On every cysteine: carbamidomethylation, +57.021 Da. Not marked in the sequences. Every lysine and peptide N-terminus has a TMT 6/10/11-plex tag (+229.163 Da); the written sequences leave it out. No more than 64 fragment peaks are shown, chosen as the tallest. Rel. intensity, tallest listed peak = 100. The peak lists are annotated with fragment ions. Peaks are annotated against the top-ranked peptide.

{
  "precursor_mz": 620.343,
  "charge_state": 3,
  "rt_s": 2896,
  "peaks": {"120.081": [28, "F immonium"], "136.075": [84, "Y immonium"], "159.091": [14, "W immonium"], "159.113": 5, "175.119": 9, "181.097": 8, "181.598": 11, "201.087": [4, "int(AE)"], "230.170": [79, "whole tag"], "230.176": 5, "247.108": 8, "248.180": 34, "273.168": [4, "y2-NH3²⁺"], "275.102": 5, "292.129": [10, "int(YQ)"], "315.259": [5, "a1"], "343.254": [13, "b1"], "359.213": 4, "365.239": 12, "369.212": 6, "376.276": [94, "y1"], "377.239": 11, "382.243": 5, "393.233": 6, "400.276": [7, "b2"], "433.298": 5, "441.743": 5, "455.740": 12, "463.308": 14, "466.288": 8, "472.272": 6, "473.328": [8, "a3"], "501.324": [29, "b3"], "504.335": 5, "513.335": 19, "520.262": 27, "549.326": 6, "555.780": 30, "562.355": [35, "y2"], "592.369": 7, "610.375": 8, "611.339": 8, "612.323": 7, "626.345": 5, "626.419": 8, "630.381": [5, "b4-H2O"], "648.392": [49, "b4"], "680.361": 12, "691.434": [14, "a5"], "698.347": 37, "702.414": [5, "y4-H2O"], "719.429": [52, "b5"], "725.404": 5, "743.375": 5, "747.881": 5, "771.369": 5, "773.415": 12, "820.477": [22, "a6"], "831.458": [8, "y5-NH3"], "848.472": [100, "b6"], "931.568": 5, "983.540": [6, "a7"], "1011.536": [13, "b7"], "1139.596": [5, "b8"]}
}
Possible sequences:
* LGTFAEYQASWK [99%]
Modified residues: only the fixed ones | Calculated monoisotopic mass: 1858.0031 Da | Organism: Rattus norvegicus | Stretches of unproven order: A9-S10

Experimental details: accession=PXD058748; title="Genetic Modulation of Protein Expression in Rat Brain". The biological source of the sample is Rattus norvegicus. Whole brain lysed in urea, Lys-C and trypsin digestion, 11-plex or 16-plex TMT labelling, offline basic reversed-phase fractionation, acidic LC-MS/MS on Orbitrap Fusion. The peptides come from proteins digested with trypsin. MS instrument: Orbitrap Fusion | fragmentation: HCD.